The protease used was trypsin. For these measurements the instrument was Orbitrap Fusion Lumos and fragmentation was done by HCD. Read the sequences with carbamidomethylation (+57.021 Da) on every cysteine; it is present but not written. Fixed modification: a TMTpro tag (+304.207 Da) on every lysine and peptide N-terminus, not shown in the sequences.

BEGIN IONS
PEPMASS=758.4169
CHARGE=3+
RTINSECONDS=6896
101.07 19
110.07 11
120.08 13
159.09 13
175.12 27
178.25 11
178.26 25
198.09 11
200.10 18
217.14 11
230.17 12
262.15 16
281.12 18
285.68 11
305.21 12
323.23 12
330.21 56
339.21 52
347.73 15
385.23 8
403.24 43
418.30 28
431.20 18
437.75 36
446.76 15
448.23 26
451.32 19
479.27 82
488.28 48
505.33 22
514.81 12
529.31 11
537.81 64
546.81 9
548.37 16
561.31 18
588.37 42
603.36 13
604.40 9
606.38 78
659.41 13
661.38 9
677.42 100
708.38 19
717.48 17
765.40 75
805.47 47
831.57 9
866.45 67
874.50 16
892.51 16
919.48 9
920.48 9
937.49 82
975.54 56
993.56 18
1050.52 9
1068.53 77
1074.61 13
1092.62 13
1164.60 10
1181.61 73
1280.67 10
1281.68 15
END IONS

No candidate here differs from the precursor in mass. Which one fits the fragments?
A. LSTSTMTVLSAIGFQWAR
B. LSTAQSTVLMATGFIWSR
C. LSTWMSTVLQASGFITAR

Answer B: LSTAQSTVLMATGFIWSR.

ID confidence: 0.99
Fragment matches: 175.12 y1 | 262.15 y2 | 448.23 y3 | 561.31 y4 | 708.38 y5 | 765.40 y6 | 866.45 y7 | 937.49 y8 | 1068.53 y9 | 1181.61 y10 | 1280.67 y11 | 418.30 b1 | 505.33 b2 | 606.38 b3 | 677.42 b4 | 805.47 b5 | 892.51 b6 | 993.56 b7 | 1092.62 b8 | 431.20 y3-NH3 | 919.48 y8-H2O | 1050.52 y9-H2O | 588.37 b3-H2O | 659.41 b4-H2O | 874.50 b6-H2O | 975.54 b7-H2O | 1074.61 b8-H2O | 200.10 int. AQ | 101.07 immonium Q | 120.08 immonium F | 159.09 immonium W | 305.21 whole tag | 920.48 y8-H2O isotope | 1281.68 y11 isotope